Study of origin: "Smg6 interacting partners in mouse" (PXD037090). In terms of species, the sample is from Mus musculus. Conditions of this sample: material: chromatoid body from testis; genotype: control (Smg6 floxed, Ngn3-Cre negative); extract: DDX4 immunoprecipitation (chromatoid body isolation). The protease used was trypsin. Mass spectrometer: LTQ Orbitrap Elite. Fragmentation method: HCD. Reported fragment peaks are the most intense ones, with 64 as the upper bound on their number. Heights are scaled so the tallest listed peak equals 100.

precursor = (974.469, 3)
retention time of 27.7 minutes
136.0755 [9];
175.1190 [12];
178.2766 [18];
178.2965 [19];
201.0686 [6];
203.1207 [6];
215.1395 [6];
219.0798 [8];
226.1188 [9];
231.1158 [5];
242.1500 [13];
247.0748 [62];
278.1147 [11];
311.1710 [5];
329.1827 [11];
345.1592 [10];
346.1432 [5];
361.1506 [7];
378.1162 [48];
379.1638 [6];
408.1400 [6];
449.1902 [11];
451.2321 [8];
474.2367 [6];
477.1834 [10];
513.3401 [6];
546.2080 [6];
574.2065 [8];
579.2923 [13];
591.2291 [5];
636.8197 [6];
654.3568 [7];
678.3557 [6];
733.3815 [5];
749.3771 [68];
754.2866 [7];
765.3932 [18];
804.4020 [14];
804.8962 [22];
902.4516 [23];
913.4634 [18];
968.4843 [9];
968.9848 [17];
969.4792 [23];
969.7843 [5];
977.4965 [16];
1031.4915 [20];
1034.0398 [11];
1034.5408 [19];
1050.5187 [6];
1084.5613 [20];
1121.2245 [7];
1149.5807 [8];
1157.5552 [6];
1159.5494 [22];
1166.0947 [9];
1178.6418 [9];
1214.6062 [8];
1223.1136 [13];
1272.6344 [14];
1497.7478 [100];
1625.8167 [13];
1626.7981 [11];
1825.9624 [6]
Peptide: MDMVNYTIQSLQPQLQEHSVQFER
How sure: confident
Elemental formula: C126H197N35O41S2 | Calculated monoisotopic mass: 2920.3848 Da | Matched intensity: 84% | Cleavages seen: 19 of 23 | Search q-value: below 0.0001 | Source protein: T-complex protein 11 (Tcp11, Q01755) | Residues: 268-291 | Species: Mus musculus | Measured neutral mass: 2920.385 Da | Order not fixed by the main ion series: M1-D2, S10-L11, P13-Q14, F22-E23
Ions assigned:
136.0755 [9] [immonium Y];
175.1190 [12] [y1+];
178.2766 [18] [?];
178.2965 [19] [?];
201.0686 [6] [?];
203.1207 [6] [internal MV-CO];
215.1395 [6] [internal TI];
219.0798 [8] [a2+];
226.1188 [9] [y3++];
231.1158 [5] [internal MV];
242.1500 [13] [internal IQ];
247.0748 [62] [b2+];
278.1147 [11] [internal NY];
311.1710 [5] [internal IQS-H2O];
329.1827 [11] [internal IQS];
345.1592 [10] [internal MVN];
346.1432 [5] [internal DMV];
361.1506 [7] [internal NYT-H2O];
378.1162 [48] [b3+];
379.1638 [6] [internal NYT];
408.1400 [6] [?];
449.1902 [11] [a4+];
451.2321 [8] [y3+];
474.2367 [6] [?];
477.1834 [10] [b4+];
513.3401 [6] [?];
546.2080 [6] [?];
574.2065 [8] [b5-NH3+];
579.2923 [13] [y4+];
591.2291 [5] [b5+];
636.8197 [6] [y10++];
654.3568 [7] [?];
678.3557 [6] [y5+];
733.3815 [5] [?];
749.3771 [68] [y12++];
754.2866 [7] [b6+];
765.3932 [18] [y6+];
804.4020 [14] [y13-H2O++];
804.8962 [22] [y13-NH3++];
902.4516 [23] [y7+];
913.4634 [18] [y15++];
968.4843 [9] [?];
968.9848 [17] [y16-NH3++];
969.4792 [23] [y16-NH3++ isotope];
969.7843 [5] [?];
977.4965 [16] [y16++];
1031.4915 [20] [y8+];
1034.0398 [11] [y17++];
1034.5408 [19] [y17++ isotope];
1050.5187 [6] [?];
1084.5613 [20] [y18++];
1121.2245 [7] [?];
1149.5807 [8] [?];
1157.5552 [6] [?];
1159.5494 [22] [y9+];
1166.0947 [9] [y19++];
1178.6418 [9] [?];
1214.6062 [8] [y20-NH3++];
1223.1136 [13] [y20++];
1272.6344 [14] [y10+];
1497.7478 [100] [y12+];
1625.8167 [13] [y13+];
1626.7981 [11] [?];
1825.9624 [6] [?]